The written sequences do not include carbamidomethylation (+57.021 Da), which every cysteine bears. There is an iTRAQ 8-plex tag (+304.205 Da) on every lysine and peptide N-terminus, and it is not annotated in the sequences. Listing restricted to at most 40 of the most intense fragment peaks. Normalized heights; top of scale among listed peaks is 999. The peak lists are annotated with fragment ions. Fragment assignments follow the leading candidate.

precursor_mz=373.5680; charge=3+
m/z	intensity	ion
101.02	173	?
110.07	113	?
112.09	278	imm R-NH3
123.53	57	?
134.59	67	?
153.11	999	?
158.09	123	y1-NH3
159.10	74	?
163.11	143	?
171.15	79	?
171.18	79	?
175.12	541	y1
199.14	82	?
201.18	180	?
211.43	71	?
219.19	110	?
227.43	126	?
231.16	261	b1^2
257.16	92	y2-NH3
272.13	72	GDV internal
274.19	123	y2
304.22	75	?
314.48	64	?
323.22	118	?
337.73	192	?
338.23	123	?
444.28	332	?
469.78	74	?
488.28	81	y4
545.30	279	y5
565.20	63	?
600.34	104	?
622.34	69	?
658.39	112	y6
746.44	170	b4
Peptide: RIGDVVR
Est. probability: 99%
Modified residues: only the fixed ones | Calculated mass: 1117.6874 Da | Matched intensity: 37% | Bonds covered: 6 of 6 | Source protein: Ras-related protein Rab-34 (RAB34, A0A452EM35) | Organism: Capra hircus | Measured neutral mass: 1117.682 Da

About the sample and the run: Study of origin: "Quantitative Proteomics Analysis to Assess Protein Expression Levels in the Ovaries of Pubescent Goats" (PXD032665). The sample was taken from Capra hircus. The sample: strain: Anhui white goat; material: ovary; itraq mix: prepubertal and pubertal ovaries. Protein digestion was performed with trypsin. The spectra were recorded on Q Exactive HF.